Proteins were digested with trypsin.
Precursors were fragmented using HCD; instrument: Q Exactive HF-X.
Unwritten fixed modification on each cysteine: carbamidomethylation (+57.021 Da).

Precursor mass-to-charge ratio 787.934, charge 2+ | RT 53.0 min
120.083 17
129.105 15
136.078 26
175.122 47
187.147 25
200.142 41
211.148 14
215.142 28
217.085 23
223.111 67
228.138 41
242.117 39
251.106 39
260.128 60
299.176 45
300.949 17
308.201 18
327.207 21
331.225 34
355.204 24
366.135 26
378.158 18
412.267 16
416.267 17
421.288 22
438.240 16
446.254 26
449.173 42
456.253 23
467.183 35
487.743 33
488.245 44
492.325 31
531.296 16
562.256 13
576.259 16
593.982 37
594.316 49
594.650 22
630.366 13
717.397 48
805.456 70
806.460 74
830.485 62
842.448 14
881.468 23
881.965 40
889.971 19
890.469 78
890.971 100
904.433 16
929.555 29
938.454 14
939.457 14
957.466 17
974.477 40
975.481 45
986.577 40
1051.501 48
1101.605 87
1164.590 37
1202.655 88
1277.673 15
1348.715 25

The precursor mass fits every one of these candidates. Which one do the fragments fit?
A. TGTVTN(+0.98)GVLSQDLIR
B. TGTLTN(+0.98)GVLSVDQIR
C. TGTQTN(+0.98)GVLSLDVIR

Result: B, TGTLTN(+0.98)GVLSVDQIR. Matched b and y ions: 2 for A, 11 for B and 2 for C.

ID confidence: almost certain, 99%
Matched peaks: 175.122 [y1]; 416.267 [y3]; 531.296 [y4]; 630.366 [y5]; 717.397 [y6]; 830.485 [y7]; 929.555 [y8]; 986.577 [y9]; 1101.605 [y10]; 1202.655 [y11]; 260.128 [b3]; 242.117 [b3-H2O]; 355.204 [b4-H2O]; 456.253 [b5-H2O]